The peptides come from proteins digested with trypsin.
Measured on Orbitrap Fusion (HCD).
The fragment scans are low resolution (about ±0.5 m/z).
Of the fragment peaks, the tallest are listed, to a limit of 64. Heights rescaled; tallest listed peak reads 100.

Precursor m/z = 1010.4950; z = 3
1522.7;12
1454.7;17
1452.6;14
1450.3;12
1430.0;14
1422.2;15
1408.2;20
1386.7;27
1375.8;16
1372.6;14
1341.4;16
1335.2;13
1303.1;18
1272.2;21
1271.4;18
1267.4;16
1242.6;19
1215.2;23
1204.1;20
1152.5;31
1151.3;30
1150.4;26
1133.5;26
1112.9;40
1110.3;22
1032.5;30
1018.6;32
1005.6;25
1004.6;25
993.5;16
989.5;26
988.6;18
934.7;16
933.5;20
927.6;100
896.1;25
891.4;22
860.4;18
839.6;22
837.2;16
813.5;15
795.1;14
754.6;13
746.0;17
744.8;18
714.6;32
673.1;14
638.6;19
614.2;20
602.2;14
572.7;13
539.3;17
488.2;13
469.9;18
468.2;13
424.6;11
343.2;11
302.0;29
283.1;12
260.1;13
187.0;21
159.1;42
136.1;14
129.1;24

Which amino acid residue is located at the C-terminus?
Residue: lysine (K).

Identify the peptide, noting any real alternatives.
- SVDGEIEGLNDSYKELEFLSMANVELK	almost certain, 99%

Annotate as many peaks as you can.
159.1 = a2, 302.0 = b3, 129.1 = y1-18, 1215.2 = y21^2, 891.4 = y8, 187.0 = b2, 1271.4 = b23^2 or y22^2, 1422.2 = y25^2, 602.2 = y5, 136.1 = Imm-Y, 488.2 = y4, 754.6 = b14^2, 260.1 = y2, 1522.7 = y13

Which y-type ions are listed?
y2, y4, y5, y8, y13, y21 and y25.

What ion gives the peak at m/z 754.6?
mz=754.6; ion=b14^2; description=the first 14 residues (SVDGEIEGLNDSYK), charge 2+